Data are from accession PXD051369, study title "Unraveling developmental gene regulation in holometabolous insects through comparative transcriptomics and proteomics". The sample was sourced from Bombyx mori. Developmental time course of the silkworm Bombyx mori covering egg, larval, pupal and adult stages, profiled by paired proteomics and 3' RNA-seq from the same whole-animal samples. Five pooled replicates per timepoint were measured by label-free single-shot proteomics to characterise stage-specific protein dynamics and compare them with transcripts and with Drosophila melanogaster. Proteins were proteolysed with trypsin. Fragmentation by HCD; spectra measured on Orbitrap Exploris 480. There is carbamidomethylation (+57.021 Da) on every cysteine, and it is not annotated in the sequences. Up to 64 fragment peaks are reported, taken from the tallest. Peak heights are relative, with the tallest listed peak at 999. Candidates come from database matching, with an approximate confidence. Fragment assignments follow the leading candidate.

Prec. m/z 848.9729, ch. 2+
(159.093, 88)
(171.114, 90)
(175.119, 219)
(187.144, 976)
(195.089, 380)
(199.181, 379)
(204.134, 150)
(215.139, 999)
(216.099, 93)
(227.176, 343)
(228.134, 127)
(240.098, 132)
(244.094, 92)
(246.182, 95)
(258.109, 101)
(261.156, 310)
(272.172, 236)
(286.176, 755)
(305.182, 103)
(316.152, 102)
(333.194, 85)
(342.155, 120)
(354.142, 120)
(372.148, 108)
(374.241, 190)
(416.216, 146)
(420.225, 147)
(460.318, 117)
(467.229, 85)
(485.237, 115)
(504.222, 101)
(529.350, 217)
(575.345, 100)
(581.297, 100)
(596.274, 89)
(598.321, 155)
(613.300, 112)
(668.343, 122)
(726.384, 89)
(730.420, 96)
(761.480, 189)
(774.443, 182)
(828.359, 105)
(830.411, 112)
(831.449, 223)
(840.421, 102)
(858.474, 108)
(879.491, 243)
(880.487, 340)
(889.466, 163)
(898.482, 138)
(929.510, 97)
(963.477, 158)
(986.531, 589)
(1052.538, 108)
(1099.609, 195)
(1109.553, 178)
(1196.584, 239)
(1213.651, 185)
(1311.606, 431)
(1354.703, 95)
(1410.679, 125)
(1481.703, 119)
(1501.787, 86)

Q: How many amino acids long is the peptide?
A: 15 residues in total.

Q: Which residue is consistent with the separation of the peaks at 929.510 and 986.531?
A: The spacing comes out at 57.021. That corresponds to glycine (G), residue mass 57.021.

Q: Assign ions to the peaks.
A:
* 261.156 = y2 +NK
* 374.241 = y3 +I
* 730.420 = y6 +ENI
* 858.474 = y7 +Q
* 929.510 = y8 +A
* 986.531 = y9 +G
* 1099.609 = y10 +L
* 1213.651 = y11 +N
* 227.176 = b2 +IL
* 598.321 = b5 +EQN
* 581.297 = b5-17
* 199.181 = a2
* 485.237 = internal-LEQN

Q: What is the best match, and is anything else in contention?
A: {"ILEQNLGAQENIINK": "probable"}